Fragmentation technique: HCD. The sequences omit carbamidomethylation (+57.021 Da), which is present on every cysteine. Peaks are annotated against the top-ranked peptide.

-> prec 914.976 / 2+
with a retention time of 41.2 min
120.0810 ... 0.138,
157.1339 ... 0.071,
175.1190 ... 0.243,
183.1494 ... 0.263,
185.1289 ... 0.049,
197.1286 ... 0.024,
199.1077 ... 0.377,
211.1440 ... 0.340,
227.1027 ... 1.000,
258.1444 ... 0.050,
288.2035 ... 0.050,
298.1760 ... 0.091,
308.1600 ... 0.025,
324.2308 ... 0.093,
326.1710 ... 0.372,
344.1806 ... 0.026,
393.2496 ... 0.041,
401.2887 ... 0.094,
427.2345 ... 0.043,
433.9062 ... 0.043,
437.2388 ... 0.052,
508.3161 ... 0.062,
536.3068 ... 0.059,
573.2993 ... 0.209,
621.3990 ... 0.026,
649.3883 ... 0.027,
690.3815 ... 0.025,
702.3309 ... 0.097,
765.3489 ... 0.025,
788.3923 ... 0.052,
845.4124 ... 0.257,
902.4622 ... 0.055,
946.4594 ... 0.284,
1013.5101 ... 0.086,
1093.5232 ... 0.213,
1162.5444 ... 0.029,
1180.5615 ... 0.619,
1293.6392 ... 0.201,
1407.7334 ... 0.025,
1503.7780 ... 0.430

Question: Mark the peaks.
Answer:
y1 175.1190
y5 573.2993
y7 788.3923
y8 845.4124
y9 946.4594
y10 1093.5232
y11 1180.5615
y12 1293.6392
y14 1503.7780
b2 227.1027
b3 326.1710
b5 536.3068
b6 649.3883
y11-H2O 1162.5444
b3-H2O 308.1600
a2 199.1077
a3 298.1760
a5 508.3161
a6 621.3990
PL-CO internal 183.1494
VP internal 197.1286
PL internal 211.1440
PLI internal 324.2308
imm(F) 120.0810

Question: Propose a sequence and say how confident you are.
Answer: PEVPLISFTGSQPTAER
Assignment confidence: confident

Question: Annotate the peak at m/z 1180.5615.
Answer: m/z 1180.5615 is identified as y11, representing the last 11 residues (SFTGSQPTAER), charge 1+.

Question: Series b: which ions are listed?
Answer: b2, b3, b5 and b6.